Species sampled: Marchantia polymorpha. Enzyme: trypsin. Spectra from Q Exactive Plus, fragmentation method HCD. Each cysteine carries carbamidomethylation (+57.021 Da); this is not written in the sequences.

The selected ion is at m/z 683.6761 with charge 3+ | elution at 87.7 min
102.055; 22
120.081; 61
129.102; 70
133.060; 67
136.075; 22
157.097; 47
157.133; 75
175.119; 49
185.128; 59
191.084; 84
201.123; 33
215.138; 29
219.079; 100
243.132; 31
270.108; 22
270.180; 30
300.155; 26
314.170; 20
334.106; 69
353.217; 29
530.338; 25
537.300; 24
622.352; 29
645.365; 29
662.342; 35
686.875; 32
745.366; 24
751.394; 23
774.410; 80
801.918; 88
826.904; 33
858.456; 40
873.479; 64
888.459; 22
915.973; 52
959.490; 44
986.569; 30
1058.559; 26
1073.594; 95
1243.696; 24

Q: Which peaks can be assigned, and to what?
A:
175.119  y1 +R
530.338  y4 +LNK
645.365  y5 +D
774.410  y6 +E
873.479  y7 +V
986.569  y8 +L
1073.594  y9 +S
537.300  y9²⁺
1243.696  y11 +GI
622.352  y11²⁺
686.875  y12²⁺ +E
751.394  y13²⁺ +E
801.918  y14²⁺ +T
858.456  y15²⁺ +I
915.973  y16²⁺ +D
219.079  b2 +M[+15.9949]A
334.106  b3 +D
270.108  b3-CH4SO
191.084  a2
662.342  p-CH4SO³⁺
201.123  int(IS)
215.138  int(IT)
300.155  int(ADI)
102.055  E immonium

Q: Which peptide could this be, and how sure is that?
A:
* M[+15.9949]ADITEEGISLVEDLNKR 99%

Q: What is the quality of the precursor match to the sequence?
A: The calculated m/z equals 683.6771; accordingly, the error equals -1.5 ppm.